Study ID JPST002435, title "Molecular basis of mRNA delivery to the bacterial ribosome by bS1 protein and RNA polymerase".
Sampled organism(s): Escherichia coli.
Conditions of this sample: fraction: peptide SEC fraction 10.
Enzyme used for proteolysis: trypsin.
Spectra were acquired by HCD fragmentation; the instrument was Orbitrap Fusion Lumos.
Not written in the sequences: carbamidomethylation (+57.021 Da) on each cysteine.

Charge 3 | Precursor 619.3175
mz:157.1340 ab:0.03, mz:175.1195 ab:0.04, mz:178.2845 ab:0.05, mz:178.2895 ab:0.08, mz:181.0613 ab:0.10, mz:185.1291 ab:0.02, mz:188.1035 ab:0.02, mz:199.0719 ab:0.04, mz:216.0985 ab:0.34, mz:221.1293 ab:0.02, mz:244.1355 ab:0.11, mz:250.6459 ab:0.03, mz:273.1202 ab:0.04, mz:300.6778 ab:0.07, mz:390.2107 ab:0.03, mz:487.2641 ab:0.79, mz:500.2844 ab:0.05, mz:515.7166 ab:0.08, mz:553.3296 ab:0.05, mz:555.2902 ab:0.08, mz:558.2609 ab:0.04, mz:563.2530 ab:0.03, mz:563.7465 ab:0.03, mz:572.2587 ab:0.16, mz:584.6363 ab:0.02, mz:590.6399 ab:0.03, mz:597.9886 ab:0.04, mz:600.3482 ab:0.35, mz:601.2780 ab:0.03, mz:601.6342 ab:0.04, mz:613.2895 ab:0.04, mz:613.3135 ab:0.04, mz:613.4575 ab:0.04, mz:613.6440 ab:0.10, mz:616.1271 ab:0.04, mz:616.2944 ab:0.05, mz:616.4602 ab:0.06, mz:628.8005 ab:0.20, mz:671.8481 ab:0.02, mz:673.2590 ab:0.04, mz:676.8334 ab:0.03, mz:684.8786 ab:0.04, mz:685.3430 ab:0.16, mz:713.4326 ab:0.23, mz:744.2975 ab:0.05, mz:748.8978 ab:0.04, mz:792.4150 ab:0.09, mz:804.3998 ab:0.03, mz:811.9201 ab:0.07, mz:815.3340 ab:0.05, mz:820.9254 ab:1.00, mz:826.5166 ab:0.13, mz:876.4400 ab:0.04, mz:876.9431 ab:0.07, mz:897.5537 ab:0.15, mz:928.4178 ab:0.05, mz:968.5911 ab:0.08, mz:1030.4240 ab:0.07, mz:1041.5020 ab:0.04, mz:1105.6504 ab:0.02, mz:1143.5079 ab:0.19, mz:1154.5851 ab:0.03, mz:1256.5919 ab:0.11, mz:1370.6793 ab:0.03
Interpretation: SQGSEFDHAALILPSQR
Estimated confidence: high
Precursor mass error: +4.4 ppm
Intensity explained: 80%
Backbone bonds with an ion: 12 of 16
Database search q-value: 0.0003
Source protein: RecBCD enzyme subunit RecD (recD, P04993)
Position in protein: 541-557
Taxon: Escherichia coli
Neutral mass: 1854.931 Da
Residues the ladder does not order: S1-Q2, E5-D7, S15-Q16
What each peak is: 157.1340 -> int(AL-CO), 175.1195 -> y1, 185.1291 -> int(AL), 188.1035 -> a2, 199.0719 -> b2-NH3, 216.0985 -> b2, 244.1355 -> y4^2, 273.1202 -> b3, 300.6778 -> y5^2, 390.2107 -> y3, 487.2641 -> y4, 515.7166 -> b10^2, 553.3296 -> y10^2, 563.2530 -> b11-H2O^2, 563.7465 -> b11-NH3^2, 572.2587 -> b11^2, 600.3482 -> y5, 613.3135 -> precursor-H2O^3, 613.6440 -> precursor-NH3^3, 628.8005 -> b12^2, 676.8334 -> b13-NH3^2, 685.3430 -> b13^2, 713.4326 -> y6, 748.8978 -> y13^2, 792.4150 -> y14^2, 811.9201 -> y15-H2O^2, 820.9254 -> y15^2, 826.5166 -> y7, 876.4400 -> y16-NH3^2, 876.9431 -> y16-NH3^2 M+1, 897.5537 -> y8, 968.5911 -> y9, 1030.4240 -> b10, 1105.6504 -> y10, 1143.5079 -> b11, 1256.5919 -> b12